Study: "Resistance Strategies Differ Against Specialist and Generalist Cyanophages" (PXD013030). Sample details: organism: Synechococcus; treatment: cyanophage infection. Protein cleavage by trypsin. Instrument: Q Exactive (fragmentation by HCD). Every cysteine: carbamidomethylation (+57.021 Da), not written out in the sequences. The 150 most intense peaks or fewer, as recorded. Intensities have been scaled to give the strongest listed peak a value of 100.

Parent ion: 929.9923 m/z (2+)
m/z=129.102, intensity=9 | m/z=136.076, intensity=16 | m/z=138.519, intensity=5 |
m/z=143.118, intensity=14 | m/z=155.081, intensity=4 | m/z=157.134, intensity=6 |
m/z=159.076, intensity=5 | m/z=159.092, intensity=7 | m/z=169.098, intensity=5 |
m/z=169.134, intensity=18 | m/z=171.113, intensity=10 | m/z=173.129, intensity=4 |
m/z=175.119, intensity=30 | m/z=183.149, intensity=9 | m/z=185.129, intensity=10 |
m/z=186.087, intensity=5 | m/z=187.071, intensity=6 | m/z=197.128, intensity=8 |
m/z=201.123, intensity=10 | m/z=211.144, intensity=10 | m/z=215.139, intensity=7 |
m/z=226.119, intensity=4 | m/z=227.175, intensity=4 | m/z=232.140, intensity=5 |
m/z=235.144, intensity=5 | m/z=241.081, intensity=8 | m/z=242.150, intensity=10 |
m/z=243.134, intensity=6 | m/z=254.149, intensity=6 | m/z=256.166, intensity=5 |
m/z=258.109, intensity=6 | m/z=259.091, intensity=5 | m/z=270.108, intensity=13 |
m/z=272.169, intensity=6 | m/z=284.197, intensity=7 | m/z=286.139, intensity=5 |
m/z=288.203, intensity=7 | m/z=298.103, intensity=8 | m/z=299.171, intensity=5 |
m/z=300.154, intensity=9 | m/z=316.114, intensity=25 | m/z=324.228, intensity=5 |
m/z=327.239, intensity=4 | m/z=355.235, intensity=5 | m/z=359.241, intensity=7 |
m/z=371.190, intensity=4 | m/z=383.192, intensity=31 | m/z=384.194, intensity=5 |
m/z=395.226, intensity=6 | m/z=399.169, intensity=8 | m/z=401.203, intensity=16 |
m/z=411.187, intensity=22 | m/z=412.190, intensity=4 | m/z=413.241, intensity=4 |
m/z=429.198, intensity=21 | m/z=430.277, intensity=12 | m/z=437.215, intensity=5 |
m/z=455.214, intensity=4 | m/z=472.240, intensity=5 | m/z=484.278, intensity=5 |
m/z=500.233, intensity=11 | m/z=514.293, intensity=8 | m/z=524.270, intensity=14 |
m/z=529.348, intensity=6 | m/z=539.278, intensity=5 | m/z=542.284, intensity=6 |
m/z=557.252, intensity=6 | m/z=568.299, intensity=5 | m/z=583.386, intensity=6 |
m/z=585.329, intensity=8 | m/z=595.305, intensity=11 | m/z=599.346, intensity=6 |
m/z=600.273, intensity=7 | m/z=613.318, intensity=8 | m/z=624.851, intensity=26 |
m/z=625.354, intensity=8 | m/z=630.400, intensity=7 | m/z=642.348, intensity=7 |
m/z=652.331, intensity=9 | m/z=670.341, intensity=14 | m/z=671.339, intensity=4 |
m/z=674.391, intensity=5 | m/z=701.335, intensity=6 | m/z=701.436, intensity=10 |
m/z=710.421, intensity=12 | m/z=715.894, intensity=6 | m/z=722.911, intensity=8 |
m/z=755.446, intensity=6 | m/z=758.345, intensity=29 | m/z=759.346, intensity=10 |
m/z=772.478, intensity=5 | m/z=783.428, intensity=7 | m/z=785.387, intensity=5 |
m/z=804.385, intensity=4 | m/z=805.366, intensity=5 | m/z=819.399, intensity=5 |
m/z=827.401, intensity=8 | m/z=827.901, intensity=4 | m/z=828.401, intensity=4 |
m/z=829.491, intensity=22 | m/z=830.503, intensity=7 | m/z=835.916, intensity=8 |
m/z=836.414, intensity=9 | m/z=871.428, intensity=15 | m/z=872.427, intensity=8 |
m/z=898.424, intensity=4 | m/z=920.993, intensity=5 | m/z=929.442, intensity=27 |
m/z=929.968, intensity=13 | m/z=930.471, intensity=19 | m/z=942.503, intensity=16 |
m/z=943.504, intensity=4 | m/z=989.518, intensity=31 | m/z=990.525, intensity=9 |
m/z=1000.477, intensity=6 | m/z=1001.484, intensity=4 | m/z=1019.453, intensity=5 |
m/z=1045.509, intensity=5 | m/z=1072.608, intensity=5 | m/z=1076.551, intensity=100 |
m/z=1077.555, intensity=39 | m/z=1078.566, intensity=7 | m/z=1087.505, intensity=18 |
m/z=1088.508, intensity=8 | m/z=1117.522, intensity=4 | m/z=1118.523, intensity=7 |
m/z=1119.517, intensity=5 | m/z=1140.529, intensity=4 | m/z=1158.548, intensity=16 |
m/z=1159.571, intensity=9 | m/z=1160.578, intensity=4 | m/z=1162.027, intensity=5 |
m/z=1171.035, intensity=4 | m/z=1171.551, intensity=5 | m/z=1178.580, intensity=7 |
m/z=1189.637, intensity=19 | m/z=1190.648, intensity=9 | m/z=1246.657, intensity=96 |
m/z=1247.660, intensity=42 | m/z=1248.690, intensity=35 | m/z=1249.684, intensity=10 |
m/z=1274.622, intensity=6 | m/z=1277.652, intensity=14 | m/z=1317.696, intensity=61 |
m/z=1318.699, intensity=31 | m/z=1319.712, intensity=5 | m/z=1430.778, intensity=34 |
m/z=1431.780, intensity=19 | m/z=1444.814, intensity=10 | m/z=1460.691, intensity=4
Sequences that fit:
* EEGILAGISCGAATVAALR (99%)
Theoretical neutral mass: 1857.9618 Da | Cleavages seen: 16 of 18 | Precursor neutral mass: 1857.970 Da | Order not fixed by the main ion series: A13-T14
Fragment annotation:
* 143.118 = internal-GI-CO
* 157.134 = internal-LA-CO
* 159.076 = internal-EG-CO
* 171.113 = internal-GI
* 173.129 = internal-IS-CO
* 175.119 = y(1)
* 185.129 = internal-LA
* 187.071 = internal-EG
* 201.123 = internal-IS
* 227.175 = internal-IL
* 241.081 = b(2)-H2O
* 242.150 = internal-LAG
* 256.166 = internal-AAL
* 259.091 = b(2)
* 284.197 = internal-GIL
* 288.203 = y(2)
* 298.103 = b(3)-H2O
* 300.154 = internal-EGI
* 316.114 = b(3)
* 355.235 = internal-GILA
* 359.241 = y(3)
* 401.203 = a(4)
* 411.187 = b(4)-H2O
* 412.190 = b(4)-H2O M+1
* 413.241 = internal-EGIL
* 429.198 = b(4)
* 430.277 = y(4)
* 524.270 = b(5)-H2O
* 529.348 = y(5)
* 542.284 = b(5)
* 595.305 = b(6)-H2O
* 613.318 = b(6)
* 642.348 = a(7)
* 652.331 = b(7)-H2O
* 670.341 = b(7)
* 671.339 = b(7) M+1
* 701.436 = y(7)
* 715.894 = y(15)^2
* 755.446 = y(8)-NH3
* 783.428 = b(8)
* 829.491 = y(9)
* 989.518 = y(10)
* 990.525 = y(10) M+1
* 1076.551 = y(11)
* 1077.555 = y(11) M+1
* 1078.566 = y(11) M+2
* 1087.505 = b(11)
* 1088.508 = b(11) M+1
* 1140.529 = b(12)-H2O
* 1158.548 = b(12)
* 1189.637 = y(12)
* 1190.648 = y(12) M+1
* 1246.657 = y(13)
* 1247.660 = y(13) M+1
* 1317.696 = y(14)
* 1318.699 = y(14) M+1
* 1319.712 = y(14) M+2
* 1430.778 = y(15)
* 1431.780 = y(15) M+1